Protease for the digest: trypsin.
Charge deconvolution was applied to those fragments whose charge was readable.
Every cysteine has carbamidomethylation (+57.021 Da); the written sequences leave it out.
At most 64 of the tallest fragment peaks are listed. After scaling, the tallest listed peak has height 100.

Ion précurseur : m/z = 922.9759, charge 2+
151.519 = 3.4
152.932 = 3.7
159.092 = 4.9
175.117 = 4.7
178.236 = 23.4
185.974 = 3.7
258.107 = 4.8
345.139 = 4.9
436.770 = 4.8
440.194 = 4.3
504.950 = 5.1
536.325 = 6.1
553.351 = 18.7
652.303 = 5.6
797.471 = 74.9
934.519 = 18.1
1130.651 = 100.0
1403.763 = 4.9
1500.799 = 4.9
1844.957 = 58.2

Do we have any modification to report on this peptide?
Modifications to report: none.

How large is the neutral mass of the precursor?
It comes to 1843.937 Da, via (m/z − 1.00728) × 2.

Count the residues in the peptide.
Residue count: 17.

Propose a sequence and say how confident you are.
1) GAESPSWPVHPFPPALR: secure

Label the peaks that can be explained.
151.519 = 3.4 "?"
152.932 = 3.7 "?"
159.092 = 4.9 "imm. W"
175.117 = 4.7 "y1"
178.236 = 23.4 "?"
185.974 = 3.7 "?"
258.107 = 4.8 "b3"
345.139 = 4.9 "b4"
436.770 = 4.8 "?"
440.194 = 4.3 "?"
504.950 = 5.1 "?"
536.325 = 6.1 "y5-NH3"
553.351 = 18.7 "y5"
652.303 = 5.6 "?"
797.471 = 74.9 "y7"
934.519 = 18.1 "y8"
1130.651 = 100.0 "y10"
1403.763 = 4.9 "y12"
1500.799 = 4.9 "y13"
1844.957 = 58.2 "?"

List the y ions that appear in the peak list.
y1, y5, y7, y8, y10, y12 and y13.

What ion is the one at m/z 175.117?
m/z 175.117 = y1; the last residue (R), charge 1+.